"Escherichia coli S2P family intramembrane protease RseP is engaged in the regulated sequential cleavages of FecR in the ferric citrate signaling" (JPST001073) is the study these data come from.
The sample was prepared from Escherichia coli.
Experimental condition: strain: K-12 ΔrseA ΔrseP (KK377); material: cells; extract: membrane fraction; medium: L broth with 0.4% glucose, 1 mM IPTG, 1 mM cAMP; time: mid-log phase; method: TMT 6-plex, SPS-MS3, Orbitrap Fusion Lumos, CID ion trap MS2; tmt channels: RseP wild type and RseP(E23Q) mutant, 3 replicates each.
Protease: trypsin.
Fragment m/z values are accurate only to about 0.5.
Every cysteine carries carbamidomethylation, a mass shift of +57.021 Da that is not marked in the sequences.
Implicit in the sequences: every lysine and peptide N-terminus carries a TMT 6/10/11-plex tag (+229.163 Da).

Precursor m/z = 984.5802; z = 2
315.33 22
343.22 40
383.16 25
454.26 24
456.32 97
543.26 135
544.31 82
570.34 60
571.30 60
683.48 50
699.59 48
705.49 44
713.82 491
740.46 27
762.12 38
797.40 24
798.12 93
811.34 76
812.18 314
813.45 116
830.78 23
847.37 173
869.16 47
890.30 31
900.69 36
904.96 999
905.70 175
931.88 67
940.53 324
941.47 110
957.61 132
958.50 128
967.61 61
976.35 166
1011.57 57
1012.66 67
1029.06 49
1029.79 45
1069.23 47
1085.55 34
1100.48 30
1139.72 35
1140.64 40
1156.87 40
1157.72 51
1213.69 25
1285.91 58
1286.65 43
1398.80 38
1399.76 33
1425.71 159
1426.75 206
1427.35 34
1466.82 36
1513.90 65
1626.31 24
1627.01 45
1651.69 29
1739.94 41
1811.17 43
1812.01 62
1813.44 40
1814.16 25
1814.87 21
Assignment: LLNLEQAGKPVADAA
Certainty: secure, 99%
Theoretical neutral mass: 1967.1457 Da
Precursor mass error: +0.1 ppm
Bonds covered: 9 of 14
Protein match: Outer membrane protein assembly factor BamC (bamC, P0A903)
Protein positions: 178-192
Taxon: Escherichia coli
Precursor neutral mass: 1967.146 Da
Order not shown by the fragments: E5-Q6, G8-K9, P10-A12
Fragment assignments: 315.33 a_1 | 343.22 b_1 | 456.32 b_2 | 543.26 y_6 | 570.34 b_3 | 683.48 b_4 | 713.82 b_9^2 | 813.45 y_14^2 | 847.37 b_12^2 | 904.96 b_13^2 | 940.53 b_6 | 941.47 b_6 13C | 957.61 y_8 | 976.35 precursor-17^2 | 1398.80 y_12 | 1399.76 y_12 13C | 1425.71 b_9